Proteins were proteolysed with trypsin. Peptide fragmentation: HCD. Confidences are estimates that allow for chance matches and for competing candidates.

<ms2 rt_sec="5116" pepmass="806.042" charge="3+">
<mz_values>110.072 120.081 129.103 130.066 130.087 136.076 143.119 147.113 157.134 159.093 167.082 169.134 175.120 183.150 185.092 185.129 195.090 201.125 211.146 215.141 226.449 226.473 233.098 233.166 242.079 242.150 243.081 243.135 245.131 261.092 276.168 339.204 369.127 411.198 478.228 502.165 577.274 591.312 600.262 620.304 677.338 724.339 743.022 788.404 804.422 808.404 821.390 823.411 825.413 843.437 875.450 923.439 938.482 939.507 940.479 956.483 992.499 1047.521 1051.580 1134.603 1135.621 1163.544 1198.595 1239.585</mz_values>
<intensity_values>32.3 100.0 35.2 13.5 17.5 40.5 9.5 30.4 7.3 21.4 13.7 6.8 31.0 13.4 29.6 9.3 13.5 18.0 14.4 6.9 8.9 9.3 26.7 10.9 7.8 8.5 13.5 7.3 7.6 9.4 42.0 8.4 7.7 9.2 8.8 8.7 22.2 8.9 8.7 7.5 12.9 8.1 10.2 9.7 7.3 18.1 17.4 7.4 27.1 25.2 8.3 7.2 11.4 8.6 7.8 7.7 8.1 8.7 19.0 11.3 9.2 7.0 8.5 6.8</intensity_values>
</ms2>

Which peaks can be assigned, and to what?
F immonium 120.081 | y(2) 276.168 | H immonium 110.072 | y(1) 175.120 | y(7) 825.413 | a(2) 233.098 | y(9) 1051.580 | b(2)-H2O 243.081 | b(2) 261.092 | y(5) 591.312 | y(4) 478.228 | b(5)-H2O 502.165 | y(15)++ 875.450 | y(17)++ 992.499 | y(16)-NH3++ 940.479

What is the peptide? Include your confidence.
EMGDSFVSVEHM(ox)LLSFLSDTR (firm, 99%)

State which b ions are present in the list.
b2.

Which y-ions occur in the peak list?
y1, y2, y4, y5, y7, y9, y15 and y17.

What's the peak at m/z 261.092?
The signal at m/z 261.092 corresponds to b(2), namely the first 2 residues (EM), charge 1+.